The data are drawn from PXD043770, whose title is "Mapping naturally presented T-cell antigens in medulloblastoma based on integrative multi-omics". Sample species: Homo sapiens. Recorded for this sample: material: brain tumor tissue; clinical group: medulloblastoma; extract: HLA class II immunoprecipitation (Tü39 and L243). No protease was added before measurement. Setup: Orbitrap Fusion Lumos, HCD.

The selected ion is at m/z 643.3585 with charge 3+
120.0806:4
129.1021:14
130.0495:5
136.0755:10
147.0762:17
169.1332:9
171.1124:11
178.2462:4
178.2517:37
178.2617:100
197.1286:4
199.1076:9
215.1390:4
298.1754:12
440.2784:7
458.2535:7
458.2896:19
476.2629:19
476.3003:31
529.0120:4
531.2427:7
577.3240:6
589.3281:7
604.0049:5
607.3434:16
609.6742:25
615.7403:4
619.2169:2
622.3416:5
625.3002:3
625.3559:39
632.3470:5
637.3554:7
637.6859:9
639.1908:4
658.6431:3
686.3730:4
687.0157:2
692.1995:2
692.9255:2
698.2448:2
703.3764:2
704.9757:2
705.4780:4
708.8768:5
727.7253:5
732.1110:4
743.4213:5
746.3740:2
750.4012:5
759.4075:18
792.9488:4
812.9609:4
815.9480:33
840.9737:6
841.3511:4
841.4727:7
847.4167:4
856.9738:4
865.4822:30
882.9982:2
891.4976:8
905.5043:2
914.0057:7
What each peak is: {"147.0762": "y1 +Q", "531.2427": "y5", "746.3740": "y7 +KS", "847.4167": "y8 +T", "708.8768": "y12++", "759.4075": "y13++ +T", "815.9480": "y14++ +I", "865.4822": "y15++ +V", "577.3240": "y15+++", "914.0057": "y16++ +P", "609.6742": "y16+++", "199.1076": "b2 +TP", "298.1754": "b3 +V", "840.9737": "b15++", "891.4976": "b16++ +T", "130.0495": "y1-NH3", "750.4012": "y13-H2O++", "856.9738": "y15-NH3++", "171.1124": "a2", "637.3554": "parent-H2O+++", "637.6859": "parent-NH3+++", "841.4727": "b15++ M+1"}
Candidate peptides:
1) TPVITWRKVTKSPEGTQ (very strong)
Modifications: none | Calculated monoisotopic mass: 1927.0527 Da | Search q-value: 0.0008 | Precursor neutral mass: 1927.054 Da | Order not shown by the fragments: W6-V9, K11-S12, P13-G15